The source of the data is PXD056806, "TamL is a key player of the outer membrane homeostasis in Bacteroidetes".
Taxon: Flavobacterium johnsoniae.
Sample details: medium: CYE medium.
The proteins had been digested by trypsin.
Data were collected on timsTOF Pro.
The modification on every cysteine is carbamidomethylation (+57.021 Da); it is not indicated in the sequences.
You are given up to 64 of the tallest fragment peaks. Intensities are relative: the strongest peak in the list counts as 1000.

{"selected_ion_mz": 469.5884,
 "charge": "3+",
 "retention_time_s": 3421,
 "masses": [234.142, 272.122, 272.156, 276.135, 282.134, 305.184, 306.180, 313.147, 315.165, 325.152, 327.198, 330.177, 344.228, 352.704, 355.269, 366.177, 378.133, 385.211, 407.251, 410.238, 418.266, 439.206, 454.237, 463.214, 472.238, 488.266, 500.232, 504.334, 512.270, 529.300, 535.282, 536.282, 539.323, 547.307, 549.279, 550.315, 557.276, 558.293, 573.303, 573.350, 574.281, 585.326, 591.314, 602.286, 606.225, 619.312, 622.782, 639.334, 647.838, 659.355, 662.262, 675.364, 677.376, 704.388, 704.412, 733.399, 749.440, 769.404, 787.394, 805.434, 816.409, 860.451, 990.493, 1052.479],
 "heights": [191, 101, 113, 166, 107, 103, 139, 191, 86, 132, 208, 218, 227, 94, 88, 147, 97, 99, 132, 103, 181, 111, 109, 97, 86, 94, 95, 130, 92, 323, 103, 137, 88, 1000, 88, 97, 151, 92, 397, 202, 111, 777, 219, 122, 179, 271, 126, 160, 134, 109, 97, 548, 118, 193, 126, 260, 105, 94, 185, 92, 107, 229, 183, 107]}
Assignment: IKIDDFQEITGK
Certainty: very strong, 99%
Competing matches: none
Elemental formula: C63H103N15O21
Theoretical neutral mass: 1405.7453 Da
Mass error: -1.4 ppm
Explained intensity: 32%
Backbone bonds with an ion: 6 of 11
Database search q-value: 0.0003
Neutral mass: 1405.743 Da
Residues whose order the peaks leave open: I1-I3, T10-K12
Peak annotations: 305.184 is y3, 355.269 is b3, 418.266 is y4, 472.238 is int. KIDD, 529.300 is y5-H2O, 547.307 is y5, 574.281 is y10-H2O(2+), 585.326 is b5, 675.364 is y6, 860.451 is b7, 1052.479 is y9